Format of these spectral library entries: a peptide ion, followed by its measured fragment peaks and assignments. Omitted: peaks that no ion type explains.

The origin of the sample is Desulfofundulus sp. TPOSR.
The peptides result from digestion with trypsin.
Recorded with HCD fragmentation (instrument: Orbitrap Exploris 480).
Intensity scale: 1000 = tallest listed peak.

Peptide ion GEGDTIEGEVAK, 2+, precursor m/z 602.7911
    peak(102.056, 109) "immonium E"
    peak(129.103, 290) "y1-H2O"
    peak(130.087, 64) "y1-NH3"
    peak(147.114, 165) "y1"
    peak(159.077, 747) "a2"
    peak(187.072, 879) "b2"
    peak(187.146, 88) "int TI-CO"
    peak(197.130, 54) "int TI-H2O"
    peak(215.142, 57) "int TI"
    peak(218.151, 244) "y2"
    peak(244.094, 190) "b3"
    peak(274.105, 124) "int GDT"
    peak(317.221, 176) "y3"
    peak(341.111, 58) "b4-H2O"
    peak(359.123, 187) "b4"
    peak(442.159, 64) "b5-H2O"
    peak(460.168, 79) "b5"
    peak(500.754, 108) "y10-H2O 2+"
    peak(503.286, 465) "y5"
    peak(573.259, 66) "b6"
    peak(593.785, 164) "p-H2O 2+"
    peak(614.315, 141) "y6-H2O"
    peak(632.328, 1000) "y6"
    peak(745.414, 596) "y7"
    peak(846.461, 526) "y8"
    peak(961.493, 162) "y9"
    peak(1000.494, 145) "y10-H2O"
    peak(1018.510, 883) "y10"
Reliability: high, 99%

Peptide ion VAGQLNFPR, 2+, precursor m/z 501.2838
    peak(101.072, 159) "immonium Q"
    peak(120.082, 167) "immonium F"
    peak(143.119, 499) "a2"
    peak(171.114, 350) "b2"
    peak(175.121, 147) "y1"
    peak(272.173, 296) "y2"
    peak(419.243, 113) "y3"
    peak(533.287, 435) "y4"
    peak(646.370, 485) "y5"
    peak(774.427, 140) "y6"
    peak(831.452, 1000) "y7"
    peak(902.492, 550) "y8"
Reliability: high, 99%

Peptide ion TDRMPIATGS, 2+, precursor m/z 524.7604
    peak(106.050, 320) "y1"
    peak(145.062, 568) "y2-H2O"
    peak(163.072, 598) "y2"
    peak(246.110, 353) "y3-H2O"
    peak(264.121, 317) "y3"
    peak(317.151, 291) "y4-H2O"
    peak(504.230, 292) "b4"
    peak(686.370, 552) "a6"
    peak(714.368, 796) "b6"
    peak(757.405, 545) "a7"
    peak(785.400, 1000) "b7"
    peak(886.456, 421) "b8"
Reliability: high, 99%

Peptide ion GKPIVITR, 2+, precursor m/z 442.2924
    peak(169.098, 52) "b2-NH3"
    peak(175.120, 72) "y1"
    peak(183.150, 215) "int PI-CO"
    peak(186.125, 214) "b2"
    peak(211.145, 119) "int PI"
    peak(276.169, 22) "y2"
    peak(310.215, 40) "int PIV"
    peak(349.734, 419) "y6 2+"
    peak(389.255, 84) "y3"
    peak(488.321, 439) "y4"
    peak(601.406, 184) "y5"
    peak(698.460, 1000) "y6"
Reliability: high, 99%

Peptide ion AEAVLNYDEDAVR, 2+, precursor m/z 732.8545
    peak(102.056, 35) "immonium E"
    peak(143.119, 117) "int AV-CO"
    peak(171.114, 55) "int AV"
    peak(173.093, 144) "a2"
    peak(175.120, 78) "y1"
    peak(201.088, 489) "b2"
    peak(228.136, 41) "int LN"
    peak(272.126, 798) "b3"
    peak(284.200, 29) "int AVL"
    peak(300.157, 40) "int EAV"
    peak(343.200, 205) "a4"
    peak(345.226, 141) "y3"
    peak(371.194, 232) "b4"
    peak(456.286, 45) "a5"
    peak(460.255, 53) "y4"
    peak(484.279, 36) "b5"
    peak(581.300, 32) "b6-NH3"
    peak(589.298, 170) "y5"
    peak(704.325, 291) "y6"
    peak(867.389, 410) "y7"
    peak(964.410, 92) "y8-NH3"
    peak(981.435, 895) "y8"
    peak(1077.484, 60) "y9-NH3"
    peak(1094.518, 1000) "y9"
    peak(1193.585, 188) "y10"
    peak(1264.624, 146) "y11"
Reliability: high, 99%